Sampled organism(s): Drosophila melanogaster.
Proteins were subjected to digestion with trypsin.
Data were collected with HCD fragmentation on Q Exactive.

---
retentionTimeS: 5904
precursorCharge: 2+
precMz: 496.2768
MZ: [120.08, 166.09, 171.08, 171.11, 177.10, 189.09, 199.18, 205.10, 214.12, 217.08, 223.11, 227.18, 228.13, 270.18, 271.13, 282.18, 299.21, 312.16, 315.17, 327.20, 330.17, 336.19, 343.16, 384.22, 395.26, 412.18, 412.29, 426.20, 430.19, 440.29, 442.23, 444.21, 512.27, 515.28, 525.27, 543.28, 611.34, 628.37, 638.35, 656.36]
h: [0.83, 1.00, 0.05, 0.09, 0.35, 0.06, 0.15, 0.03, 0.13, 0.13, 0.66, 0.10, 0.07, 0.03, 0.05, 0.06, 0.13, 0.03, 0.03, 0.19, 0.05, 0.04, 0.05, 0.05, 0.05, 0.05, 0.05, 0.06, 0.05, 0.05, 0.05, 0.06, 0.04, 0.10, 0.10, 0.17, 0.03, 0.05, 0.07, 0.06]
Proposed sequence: TDIGGVLLGF
Conf.: 99%
Modifications: none | Formula: C46H74N10O14 | Theoretical neutral mass: 990.5386 Da | Mass error: +0.5 ppm | Intensity explained: 80% | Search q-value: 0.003 | Organism: Drosophila melanogaster | Peptide ends: one end was not made by the enzyme | Residues whose order the peaks leave open: T1-D2
Assignments: imm F at 120.08, y_1 at 166.09, IG internal at 171.11, a_2 at 189.09, LL-CO internal at 199.18, y_2-H2O at 205.10, GGV internal at 214.12, b_2 at 217.08, y_2 at 223.11, LL internal at 227.18, IGG internal at 228.13, GVL internal at 270.18, b_3-H2O at 312.16, IGGV internal at 327.20, b_3 at 330.17, y_3 at 336.19, DIGG internal at 343.16, b_5-H2O at 426.20, b_5 at 444.21, a_6 at 515.28, b_6-H2O at 525.27, b_6 at 543.28, a_7 at 628.37, b_7-H2O at 638.35, b_7 at 656.36